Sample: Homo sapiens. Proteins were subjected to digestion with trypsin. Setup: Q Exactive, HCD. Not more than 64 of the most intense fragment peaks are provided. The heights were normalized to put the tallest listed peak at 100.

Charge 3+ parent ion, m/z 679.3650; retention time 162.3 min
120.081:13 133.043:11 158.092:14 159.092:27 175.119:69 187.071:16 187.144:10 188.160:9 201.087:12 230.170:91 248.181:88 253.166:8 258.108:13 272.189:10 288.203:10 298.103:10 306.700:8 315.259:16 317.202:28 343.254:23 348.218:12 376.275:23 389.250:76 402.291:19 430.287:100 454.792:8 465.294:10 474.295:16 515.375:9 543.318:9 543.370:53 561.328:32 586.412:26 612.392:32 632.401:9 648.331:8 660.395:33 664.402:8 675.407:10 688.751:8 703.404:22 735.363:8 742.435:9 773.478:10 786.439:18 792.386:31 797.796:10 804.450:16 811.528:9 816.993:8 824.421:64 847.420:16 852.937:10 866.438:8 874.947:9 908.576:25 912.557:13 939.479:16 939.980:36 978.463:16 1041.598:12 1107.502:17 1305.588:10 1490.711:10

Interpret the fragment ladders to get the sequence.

The precursor ion (m/z 679.3650, charge 3+) has a neutral mass of 2035.073 Da.

We read the y series from the C-terminus, starting from water plus a proton (19.018):
y1 175.119: +156.101 = R
y2 288.203: +113.084 = L/I
y3 389.250: +101.047 = T
y(n) 648.331: +259.081 = a gap consistent with C(+57.02) + V, or M + Q
y(n) 735.363: +87.032 = S
y(n) 792.386: +57.023 = G
y(n) 978.463: +186.077 = W
y(n) 1107.502: +129.039 = E
MH+ exceeds the last y ion by 928.58, corresponding to a stretch that the mass alone does not identify

The b series goes from the N-terminus, and its starting value is a proton (1.007):
b1 343.254: +342.247 = L/I with the terminal +229.16
b2 474.295: +131.041 = M
b3 561.328: +87.033 = S
b4 660.395: +99.067 = V
b5 773.478: +113.083 = L/I

Between the cleavages of b 773.478 and y 1107.502, by the precursor mass: 156.11 = R

What the steps support is (+229.16)-LMSVLREWGS{259.081}TLR; they leave the rest open. L = Leu or Ile.

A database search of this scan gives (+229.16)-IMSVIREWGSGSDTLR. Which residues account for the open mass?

- GSD: calculated 259.080, observed 259.081
Calculated mass 2035.072 Da; observed 2035.073 Da.

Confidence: 99%
Peak annotations: {"y1-NH3+": 158.092, "imm. W": 159.092, "y1+": 175.119, "whole tag": 230.170, "y2+": 288.203, "a1+": 315.259, "b1+": 343.254, "y3+": 389.250, "b6++": 465.294, "b2+": 474.295, "b3-H2O+": 543.318, "b3+": 561.328, "a4+": 632.401, "y6+": 648.331, "b4+": 660.395, "y7+": 735.363, "b5+": 773.478, "y8+": 792.386, "b13++": 824.421, "y15++": 847.420, "b14-NH3++": 866.438, "b14++": 874.947, "b6-NH3+": 912.557, "y9+": 978.463, "b7-NH3+": 1041.598, "y10+": 1107.502}